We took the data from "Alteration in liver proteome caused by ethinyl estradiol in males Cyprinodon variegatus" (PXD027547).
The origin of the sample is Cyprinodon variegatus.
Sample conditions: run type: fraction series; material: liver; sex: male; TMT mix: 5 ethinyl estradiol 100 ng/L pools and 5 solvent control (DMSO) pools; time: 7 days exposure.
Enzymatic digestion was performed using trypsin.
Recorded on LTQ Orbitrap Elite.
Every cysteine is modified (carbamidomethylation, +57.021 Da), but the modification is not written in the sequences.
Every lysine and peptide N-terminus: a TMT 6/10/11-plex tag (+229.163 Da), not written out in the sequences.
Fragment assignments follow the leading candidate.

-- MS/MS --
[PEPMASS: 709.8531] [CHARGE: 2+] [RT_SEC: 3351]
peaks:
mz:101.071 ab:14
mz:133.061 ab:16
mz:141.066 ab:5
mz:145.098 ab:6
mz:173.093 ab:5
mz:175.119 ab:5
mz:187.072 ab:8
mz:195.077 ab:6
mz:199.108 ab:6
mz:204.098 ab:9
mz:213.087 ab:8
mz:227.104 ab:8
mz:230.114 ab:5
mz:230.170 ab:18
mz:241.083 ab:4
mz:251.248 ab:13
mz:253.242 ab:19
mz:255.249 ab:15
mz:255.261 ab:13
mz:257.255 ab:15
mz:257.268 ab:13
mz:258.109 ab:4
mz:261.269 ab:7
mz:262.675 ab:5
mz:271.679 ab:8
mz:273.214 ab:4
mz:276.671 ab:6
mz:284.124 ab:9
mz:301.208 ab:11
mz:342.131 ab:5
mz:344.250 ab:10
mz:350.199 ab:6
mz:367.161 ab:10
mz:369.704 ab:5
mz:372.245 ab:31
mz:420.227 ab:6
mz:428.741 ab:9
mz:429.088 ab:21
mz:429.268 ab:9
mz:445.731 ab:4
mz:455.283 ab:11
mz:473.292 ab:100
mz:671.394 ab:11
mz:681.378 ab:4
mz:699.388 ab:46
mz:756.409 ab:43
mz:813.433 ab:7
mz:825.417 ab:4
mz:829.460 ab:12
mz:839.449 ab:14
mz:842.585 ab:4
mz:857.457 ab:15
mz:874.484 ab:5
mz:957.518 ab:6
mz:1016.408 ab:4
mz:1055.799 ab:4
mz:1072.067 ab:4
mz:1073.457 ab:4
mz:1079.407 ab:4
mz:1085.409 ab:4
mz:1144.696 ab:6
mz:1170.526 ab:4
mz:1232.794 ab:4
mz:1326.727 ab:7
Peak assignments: b3 473.292 | b5 699.388 | b6 756.409 | b2 372.245 | cleaved tag 230.170 | y1 133.061 | b7 857.457 | b7-H2O 839.449 | Q immonium 101.071 | a7 829.460 | b1 301.208 | b3-H2O 455.283 | a5 671.394 | a2 344.250 | internal PEG 284.124 | y2 204.098 | internal PE 227.104 | y2-NH3 187.072 | internal AT-CO 145.098 | internal TP 199.108 | internal AT 173.093 | internal TQ 230.114 | internal QE 258.109 | b5-H2O 681.378 | a1 273.214
Best candidate: AATPEGTQETAN, 0.99
Mods: only the fixed ones
Bond coverage: 8 of 11
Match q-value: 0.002
Source protein: Vigilin (A0A3Q2GMX5)
Protein positions: 52-63
Organism: Cyprinodon variegatus
Peptide ends: one end was not made by the enzyme